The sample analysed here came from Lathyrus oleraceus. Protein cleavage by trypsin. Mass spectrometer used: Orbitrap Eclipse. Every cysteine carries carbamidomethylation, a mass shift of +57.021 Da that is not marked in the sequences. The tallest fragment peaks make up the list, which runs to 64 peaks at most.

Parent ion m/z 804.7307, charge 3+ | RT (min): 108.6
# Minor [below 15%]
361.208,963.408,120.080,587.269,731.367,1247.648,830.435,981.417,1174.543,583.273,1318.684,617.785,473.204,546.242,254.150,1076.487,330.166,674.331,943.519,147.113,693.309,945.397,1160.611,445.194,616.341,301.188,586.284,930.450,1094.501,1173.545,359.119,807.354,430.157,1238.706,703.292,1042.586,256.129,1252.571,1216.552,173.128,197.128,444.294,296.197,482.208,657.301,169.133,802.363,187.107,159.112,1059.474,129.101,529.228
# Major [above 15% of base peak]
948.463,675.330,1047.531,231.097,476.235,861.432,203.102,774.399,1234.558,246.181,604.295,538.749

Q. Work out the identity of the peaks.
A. y1 +K at 147.113; y2 +V at 246.181; y3 +D at 361.208; y4 +N(+0.98) at 476.235; y5 +Q at 604.295; y6 +A at 675.330; y7 +V at 774.399; y8 +S at 861.432; y9 +S at 948.463; y10 +V at 1047.531; y11 +L at 1160.611; y12 +S at 1247.648; y13 +A at 1318.684; b2 +TE at 231.097; b3 +V at 330.166; b4 +D at 445.194; b5 +T at 546.242; b6 +F at 693.309; b7 +N at 807.354; b9 +SS at 981.417; b10 +L at 1094.501; b12 +AS at 1252.571; y1-H2O at 129.101; y5-H2O at 586.284; y5-NH3 at 587.269; y9-H2O at 930.450; b9-H2O at 963.408; b10-H2O at 1076.487; b12-H2O at 1234.558; a2 at 203.102; internal VS-CO at 159.112; internal VS at 187.107; internal QN(+0.98)D at 359.119; internal AQN(+0.98)D at 430.157; F immonium at 120.080

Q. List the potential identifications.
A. TEVDTFNSSLASLVSSVAQN(+0.98)DVK [confident]

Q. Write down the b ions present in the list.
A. b2, b3, b4, b5, b6, b7, b9, b10 and b12.

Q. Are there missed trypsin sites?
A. It has none.